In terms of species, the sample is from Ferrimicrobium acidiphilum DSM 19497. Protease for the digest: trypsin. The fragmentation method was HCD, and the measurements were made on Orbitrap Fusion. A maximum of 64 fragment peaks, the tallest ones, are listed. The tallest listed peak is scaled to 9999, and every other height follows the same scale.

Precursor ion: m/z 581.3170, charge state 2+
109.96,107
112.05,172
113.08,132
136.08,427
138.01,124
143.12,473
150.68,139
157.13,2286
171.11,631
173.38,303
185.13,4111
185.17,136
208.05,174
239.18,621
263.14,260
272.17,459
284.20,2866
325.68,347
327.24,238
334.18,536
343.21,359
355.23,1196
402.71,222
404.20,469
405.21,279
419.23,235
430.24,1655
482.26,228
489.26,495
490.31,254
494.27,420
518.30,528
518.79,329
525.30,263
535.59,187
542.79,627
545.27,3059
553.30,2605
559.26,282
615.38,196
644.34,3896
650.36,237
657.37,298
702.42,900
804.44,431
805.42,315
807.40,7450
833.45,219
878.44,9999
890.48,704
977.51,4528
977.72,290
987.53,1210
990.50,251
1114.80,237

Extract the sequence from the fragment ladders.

The precursor sits at m/z 581.3170 with charge 2+, so the neutral mass is 1160.619 Da.

y series read C-terminus first; origin at water plus a proton (19.018):
y2 272.17: +253.15 = possibly P + R
y3 343.21: +71.04 = A
y4 430.24: +87.03 = S
y5 545.27: +115.03 = D
y6 644.34: +99.07 = V
y7 807.40: +163.06 = Y
y8 878.44: +71.04 = A
y9 977.51: +99.07 = V
Last y -> MH+ (whole peptide): 184.12 = possibly A + L/I

Reading the b ions from the N-terminus, with a proton (1.007) as the start:
b2 185.13: +184.12 = possibly A + L/I
b3 284.20: +99.07 = V
b4 355.23: +71.03 = A
b5 518.30: +163.07 = Y

From these steps alone: [184.12 Da]VAYVDSA[253.15 Da].

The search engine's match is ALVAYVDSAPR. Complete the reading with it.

- AL: calculated 184.121, observed 184.12
- PR: calculated 253.154, observed 253.15
Whole peptide: calculated 1160.619 Da, measured 1160.619.

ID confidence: secure, 99%
Peak identities: 878.44 y(8) | 807.40 y(7) | 977.51 y(9) | 185.13 b(2) | 644.34 y(6) | 545.27 y(5) | 284.20 b(3) | 157.13 a(2) | 430.24 y(4) | 355.23 b(4) | 171.11 internal-VA | 334.18 internal-VAY | 518.30 b(5) | 489.26 y(9)(2+) | 143.12 internal-VA-CO | 404.20 y(7)(2+) | 272.17 y(2) | 136.08 immonium Y | 343.21 y(3) | 263.14 internal-YV | 490.31 a(5) | 327.24 a(4)